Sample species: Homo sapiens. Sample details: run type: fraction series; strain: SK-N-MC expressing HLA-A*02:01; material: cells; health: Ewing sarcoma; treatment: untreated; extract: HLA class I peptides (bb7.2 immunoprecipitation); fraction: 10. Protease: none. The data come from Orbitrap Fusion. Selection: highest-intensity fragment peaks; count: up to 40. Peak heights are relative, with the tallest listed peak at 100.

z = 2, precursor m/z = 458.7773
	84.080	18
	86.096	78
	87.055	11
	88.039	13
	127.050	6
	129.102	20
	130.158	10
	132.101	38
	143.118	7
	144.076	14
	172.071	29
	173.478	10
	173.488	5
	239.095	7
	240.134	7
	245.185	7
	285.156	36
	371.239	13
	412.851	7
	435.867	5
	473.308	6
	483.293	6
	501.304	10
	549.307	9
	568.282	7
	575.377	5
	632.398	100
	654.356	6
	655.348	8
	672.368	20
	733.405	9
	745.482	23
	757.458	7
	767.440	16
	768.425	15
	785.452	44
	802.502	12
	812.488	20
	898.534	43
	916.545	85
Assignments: Imm-K-NH3 (84.080) | Imm-L/I (86.096) | a1 (87.055) | y1 (132.101) | a2 (144.076) | b2 (172.071) | y2 (245.185) | b3 (285.156) | y5 (575.377) | y6 (632.398) | b7-H2O (654.356) | b7 (672.368) | y7 (745.482) | a8 (757.458) | b8-H2O (767.440) | b8-NH3 (768.425) | b8 (785.452) | y8 (802.502) | precursor (916.545)
Top hit: NGLGKTTLL (0.99)
Molecular formula: C40H73N11O13 | Calculated mass: 915.5389 Da | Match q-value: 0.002 | From protein: ATP-binding cassette sub-family F member 3 (ABCF3, Q9NUQ8) | Location: 212-220 | Taxon: Homo sapiens | Observed mass: 915.540 Da